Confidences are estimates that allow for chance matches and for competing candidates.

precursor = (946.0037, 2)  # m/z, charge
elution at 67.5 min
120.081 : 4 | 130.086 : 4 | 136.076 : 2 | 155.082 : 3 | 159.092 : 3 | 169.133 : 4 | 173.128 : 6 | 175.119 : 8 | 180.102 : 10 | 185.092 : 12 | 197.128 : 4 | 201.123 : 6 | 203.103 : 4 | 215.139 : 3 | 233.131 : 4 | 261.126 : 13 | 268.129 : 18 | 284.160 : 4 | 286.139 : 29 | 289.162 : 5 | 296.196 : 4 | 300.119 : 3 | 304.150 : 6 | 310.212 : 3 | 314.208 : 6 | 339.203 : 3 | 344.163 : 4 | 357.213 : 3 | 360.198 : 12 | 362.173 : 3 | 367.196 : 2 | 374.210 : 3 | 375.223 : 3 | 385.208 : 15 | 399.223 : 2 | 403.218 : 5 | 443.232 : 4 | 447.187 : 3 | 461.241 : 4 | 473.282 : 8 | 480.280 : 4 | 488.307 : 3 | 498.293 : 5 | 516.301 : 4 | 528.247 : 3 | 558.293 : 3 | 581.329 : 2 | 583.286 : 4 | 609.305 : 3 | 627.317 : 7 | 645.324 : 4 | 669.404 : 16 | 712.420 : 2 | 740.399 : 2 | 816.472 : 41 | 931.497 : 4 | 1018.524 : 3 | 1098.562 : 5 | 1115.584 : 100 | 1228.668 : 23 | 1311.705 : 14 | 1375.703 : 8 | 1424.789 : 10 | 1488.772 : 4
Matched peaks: y(1) +R 175.119; y(2) +N 289.162; y(3) +A 360.198; y(4) +L 473.282; y(6) +PV 669.404; y(7) +F 816.472; y(8) +D 931.497; y(9) +S 1018.524; y(10) +P 1115.584; y(10)^2 558.293; y(11) +L 1228.668; y(12) +M(+15.99) 1375.703; b(2) +TT 203.103; b(3) +T 304.150; b(4) +V 403.218; b(5) +L 516.301; y(10)-NH3 1098.562; y(12)-CH4SO 1311.705; y(13)-CH4SO 1424.789; b(2)-H2O 185.092; b(3)-H2O 286.139; b(4)-H2O 385.208; b(5)-H2O 498.293; b(6)-H2O 645.324; b(7)-CH4SO 712.420; a(4) 375.223; a(5) 488.307; internal PV-CO 169.133; internal TV-CO 173.128; internal PV 197.128; internal TV 201.123; internal LM(+15.99)-CO 233.131; internal LM(+15.99) 261.126; internal TVL-H2O 296.196; internal PSD 300.119; internal PVL 310.212; internal TVL 314.208; internal LM(+15.99)L 374.210; internal PSDF 447.187; internal TVLM(+15.99) 461.241; imm F 120.081
Suggested sequence: TTTVLM(+15.99)LPSDFPVLANR (99%)
Error: +0.4 ppm
Explained intensity: 82%
Backbone bonds with an ion: 14 of 16
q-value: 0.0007
Observed mass: 1889.993 Da
Cleavage: one end was not made by the enzyme
Residues whose order the peaks leave open: P12-V13

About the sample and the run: Source species: Synechococcus elongatus PCC 7942 = FACHB-805. The study examines how thylakoid membranes and photosynthetic complexes are formed in the cyanobacterium Synechococcus elongatus PCC 7942. Thylakoid biogenesis was modulated by light: cultures were grown 14 days under growth light or high light, then the high-light culture was moved to low light for 5 days. Thylakoid membrane proteomes were compared across these stages by label-free quantification. Isolated thylakoid membranes digested in-solution with trypsin (Rapigest, ammonium bicarbonate), C18 StageTip desalting; nanoLC-MS/MS on a Q Exactive in data-dependent top-10 mode; label-free quantification in Progenesis QI. The sample: strain: PCC 7942; material: isolated thylakoid membranes; genotype: wild type; medium: BG11; treatment: growth light (40 µmol photons m-2 s-1); time: 14 days. The proteins underwent trypsin digestion. Source instrument: Q Exactive.